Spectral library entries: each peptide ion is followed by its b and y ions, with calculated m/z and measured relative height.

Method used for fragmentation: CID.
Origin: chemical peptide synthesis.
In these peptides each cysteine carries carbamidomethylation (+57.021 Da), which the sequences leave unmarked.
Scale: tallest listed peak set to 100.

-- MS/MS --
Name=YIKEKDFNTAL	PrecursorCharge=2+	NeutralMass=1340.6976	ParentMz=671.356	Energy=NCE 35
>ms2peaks
203.139 -> 1 <y2>
277.155 -> 24 <b2>
304.187 -> 3 <y3>
405.250 -> 4 <b3>
418.230 -> 3 <y4>
519.766 -> 5 <b8 2+>
533.282 -> 100 <y9 2+>
534.292 -> 23 <b4>
565.298 -> 16 <y5>
570.290 -> 22 <b9 2+>
589.824 -> 12 <y10 2+>
605.809 -> 85 <b10 2+>
662.387 -> 76 <b5>
680.325 -> 2 <y6>
777.414 -> 27 <b6>
808.420 -> 15 <y7>
924.483 -> 17 <b7>
937.463 -> 33 <y8>
1038.526 -> 18 <b8>
1065.557 -> 52 <y9>
1139.573 -> 5 <b9>

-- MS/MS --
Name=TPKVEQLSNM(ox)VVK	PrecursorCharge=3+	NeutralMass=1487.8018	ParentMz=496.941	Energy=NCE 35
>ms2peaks
147.113 -> 5 <y1>
199.108 -> 2 <b2>
246.181 -> 6 <y2>
278.160 -> 2 <b5 2+>
303.668 -> 2 <y5 2+>
342.190 -> 34 <b6 2+>
345.250 -> 3 <y3>
347.184 -> 23 <y6 2+>
398.732 -> 70 <b7 2+>
403.726 -> 17 <y7 2+>
426.271 -> 2 <b4>
442.248 -> 29 <b8 2+>
467.755 -> 4 <y8 2+>
492.285 -> 2 <y4>
555.314 -> 6 <b5>
572.787 -> 4 <b10 2+>
581.810 -> 1 <y10 2+>
606.328 -> 31 <y5>
622.321 -> 20 <b11 2+>
645.858 -> 5 <y11 2+>
671.855 -> 78 <b12 2+>
683.372 -> 36 <b6>
693.360 -> 100 <y6>
694.384 -> 38 <y12 2+>
796.456 -> 13 <b7>
806.444 -> 21 <y7>
883.488 -> 1 <b8>

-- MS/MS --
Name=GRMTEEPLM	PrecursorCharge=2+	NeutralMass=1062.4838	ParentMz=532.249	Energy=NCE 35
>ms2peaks
150.058 -> 1 <y1>
263.142 -> 8 <y2>
345.170 -> 2 <b3>
360.195 -> 79 <y3>
401.182 -> 22 <b7 2+>
446.218 -> 4 <b4>
457.724 -> 100 <b8 2+>
489.238 -> 19 <y4>
503.738 -> 43 <y8 2+>
575.261 -> 24 <b5>
618.280 -> 2 <y5>
704.303 -> 96 <b6>
719.328 -> 1 <y6>
801.356 -> 6 <b7>
850.369 -> 3 <y7>
914.440 -> 65 <b8>

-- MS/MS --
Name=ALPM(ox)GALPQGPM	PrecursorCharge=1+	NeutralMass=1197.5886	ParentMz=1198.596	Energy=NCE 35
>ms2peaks
486.238 -> 3 <b5>
529.244 -> 78 <y5>
557.275 -> 3 <b6>
642.328 -> 14 <y6>
670.359 -> 24 <b7>
767.412 -> 2 <b8>
770.387 -> 3 <y8>
895.471 -> 18 <b9>
952.492 -> 30 <b10>
1014.475 -> 100 <y10>
1049.545 -> 4 <b11>

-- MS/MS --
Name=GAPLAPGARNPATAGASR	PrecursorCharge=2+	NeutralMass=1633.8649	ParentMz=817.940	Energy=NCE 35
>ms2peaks
333.188 -> 6 <y3>
339.203 -> 19 <b4>
390.210 -> 14 <y4>
410.240 -> 31 <b5>
461.247 -> 14 <y5>
507.293 -> 6 <b6>
536.286 -> 8 <y11 2+>
562.294 -> 17 <y6>
564.314 -> 6 <b7>
587.820 -> 6 <b13 2+>
613.323 -> 81 <y13 2+>
623.339 -> 8 <b14 2+>
633.331 -> 8 <y7>
635.351 -> 6 <b8>
648.842 -> 42 <y14 2+>
651.849 -> 6 <b15 2+>
687.368 -> 6 <b16 2+>
705.384 -> 6 <y15 2+>
730.384 -> 100 <y8>
753.910 -> 89 <y16 2+>
789.429 -> 11 <y17 2+>
791.452 -> 42 <b9>
844.427 -> 64 <y9>
905.495 -> 50 <b10>
1071.565 -> 3 <y11>
1073.585 -> 17 <b12>
1174.633 -> 19 <b13>
1225.640 -> 28 <y13>
1245.670 -> 25 <b14>
1302.691 -> 8 <b15>
1373.728 -> 14 <b16>
1460.760 -> 33 <b17>

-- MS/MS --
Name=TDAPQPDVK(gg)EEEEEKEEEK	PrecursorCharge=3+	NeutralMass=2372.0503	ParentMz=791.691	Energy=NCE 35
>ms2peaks
276.155 -> 2 <y2>
288.119 -> 7 <b3>
513.230 -> 5 <b5>
525.235 -> 2 <y8 2+>
589.757 -> 5 <y9 2+>
662.336 -> 5 <y5>
725.310 -> 2 <b7>
727.326 -> 7 <b12 2+>
775.347 -> 7 <y11 2+>
824.378 -> 7 <b8>
882.395 -> 2 <y13 2+>
930.921 -> 100 <y14 2+>
984.937 -> 5 <b16 2+>
994.950 -> 10 <y15 2+>
1043.477 -> 88 <y16 2+>
1049.463 -> 12 <y8>
1078.995 -> 36 <y17 2+>
1113.980 -> 5 <b18 2+>
1136.509 -> 2 <y18 2+>

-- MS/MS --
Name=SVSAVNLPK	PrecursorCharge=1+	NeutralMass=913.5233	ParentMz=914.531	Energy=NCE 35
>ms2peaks
345.177 -> 3 <b4>
357.250 -> 14 <y3>
444.245 -> 15 <b5>
471.293 -> 32 <y4>
558.288 -> 11 <b6>
570.361 -> 15 <y5>
641.398 -> 11 <y6>
671.372 -> 100 <b7>
728.430 -> 24 <y7>
768.425 -> 28 <b8>
827.499 -> 2 <y8>

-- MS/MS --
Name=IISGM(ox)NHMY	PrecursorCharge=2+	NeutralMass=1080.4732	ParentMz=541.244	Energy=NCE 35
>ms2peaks
182.081 -> 10 <y1>
227.175 -> 20 <b2>
282.615 -> 2 <y4 2+>
313.122 -> 2 <y2>
314.207 -> 3 <b3>
385.187 -> 1 <b7 2+>
428.160 -> 10 <y7 2+>
450.181 -> 29 <y3>
484.702 -> 5 <y8 2+>
518.264 -> 6 <b5>
564.224 -> 1 <y4>
768.280 -> 6 <y6>
769.366 -> 4 <b7>
855.312 -> 100 <y7>
900.407 -> 12 <b8>
968.396 -> 4 <y8>

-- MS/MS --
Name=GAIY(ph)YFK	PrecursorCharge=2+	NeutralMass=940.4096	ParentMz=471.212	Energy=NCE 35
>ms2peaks
147.113 -> 1 <y1>
242.150 -> 26 <b3>
294.181 -> 5 <y2>
407.183 -> 87 <y5 2+>
442.701 -> 4 <y6 2+>
457.245 -> 9 <y3>
485.180 -> 5 <b4>
648.243 -> 4 <b5>
700.274 -> 100 <y4>
795.311 -> 6 <b6>
813.358 -> 24 <y5>

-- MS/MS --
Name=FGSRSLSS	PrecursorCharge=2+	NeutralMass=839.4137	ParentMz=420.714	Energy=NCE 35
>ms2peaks
193.082 -> 38 <y2>
205.097 -> 15 <b2>
292.129 -> 2 <b3>
306.166 -> 2 <y3>
324.677 -> 7 <b6 2+>
347.180 -> 2 <y7 2+>
368.193 -> 50 <b7 2+>
393.198 -> 21 <y4>
448.230 -> 8 <b4>
535.262 -> 9 <b5>
549.299 -> 7 <y5>
636.331 -> 35 <y6>
648.346 -> 100 <b6>
693.353 -> 24 <y7>
735.378 -> 42 <b7>

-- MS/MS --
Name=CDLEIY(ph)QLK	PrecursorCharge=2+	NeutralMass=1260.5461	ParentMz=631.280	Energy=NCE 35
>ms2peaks
260.197 -> 45 <y2>
276.065 -> 45 <b2>
316.146 -> 6 <y4 2+>
372.688 -> 29 <y5 2+>
388.255 -> 21 <y3>
389.149 -> 69 <b3>
437.210 -> 26 <y6 2+>
493.752 -> 23 <y7 2+>
518.192 -> 63 <b4>
551.265 -> 55 <y8 2+>
744.369 -> 100 <y5>
873.412 -> 57 <y6>
874.305 -> 51 <b6>
986.496 -> 74 <y7>
1002.364 -> 56 <b7>
1101.523 -> 3 <y8>
1115.448 -> 67 <b8>